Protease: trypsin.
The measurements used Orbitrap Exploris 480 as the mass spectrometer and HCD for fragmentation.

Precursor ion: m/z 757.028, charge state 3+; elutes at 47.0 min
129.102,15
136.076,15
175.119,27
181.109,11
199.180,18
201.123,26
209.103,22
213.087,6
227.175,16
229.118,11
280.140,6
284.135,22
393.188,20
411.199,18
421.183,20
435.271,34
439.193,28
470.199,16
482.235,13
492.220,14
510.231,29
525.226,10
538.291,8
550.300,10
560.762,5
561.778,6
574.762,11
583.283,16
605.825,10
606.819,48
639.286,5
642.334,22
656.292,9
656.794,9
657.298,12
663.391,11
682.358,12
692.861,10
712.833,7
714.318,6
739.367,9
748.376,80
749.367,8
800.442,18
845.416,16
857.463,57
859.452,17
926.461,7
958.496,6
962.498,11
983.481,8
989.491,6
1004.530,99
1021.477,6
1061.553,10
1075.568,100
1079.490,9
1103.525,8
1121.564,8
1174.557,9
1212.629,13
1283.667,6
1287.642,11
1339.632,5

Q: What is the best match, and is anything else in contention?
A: VEDGNM[Oxidation]HHLVYLYVIGEHQ [99%]

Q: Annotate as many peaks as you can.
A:
136.076,immonium Y
201.123,a2
229.118,b2
284.135,y2
470.199,y4
525.226,b9²⁺
574.762,b10²⁺
583.283,y5
656.292,b11²⁺
656.794,b11²⁺ M+1
657.298,b11²⁺ M+2
682.358,y6
712.833,b12²⁺
845.416,y7
958.496,y8
1121.564,y9